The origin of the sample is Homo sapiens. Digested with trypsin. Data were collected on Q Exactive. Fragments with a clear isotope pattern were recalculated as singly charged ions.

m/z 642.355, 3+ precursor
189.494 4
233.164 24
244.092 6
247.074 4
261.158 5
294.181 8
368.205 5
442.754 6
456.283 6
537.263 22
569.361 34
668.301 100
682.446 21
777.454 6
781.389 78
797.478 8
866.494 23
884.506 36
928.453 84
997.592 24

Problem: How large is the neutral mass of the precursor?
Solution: 1924.043 Da, i.e. (m/z − 1.00728) × 3.

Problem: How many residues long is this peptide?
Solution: 16 residues.

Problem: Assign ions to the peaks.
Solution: [(233.164, "int LF-CO"), (244.092, "int DQ"), (247.074, "int MD"), (261.158, "int LF"), (294.181, "y2"), (442.754, "b8(2+)"), (456.283, "b4"), (537.263, "y4"), (569.361, "b5"), (668.301, "y5"), (682.446, "b6"), (781.389, "y6"), (797.478, "b7"), (866.494, "b8-H2O"), (884.506, "b8"), (928.453, "y7"), (997.592, "b9")]

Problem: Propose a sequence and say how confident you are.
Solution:
- KDLVLIDSLFIMDQFK - firm, 99%

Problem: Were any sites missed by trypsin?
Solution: Missed cleavages: 1; C-terminal to K1.

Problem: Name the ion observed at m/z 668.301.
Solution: Assignment for m/z 668.301: y5, i.e. the last 5 residues (MDQFK), charge 1+.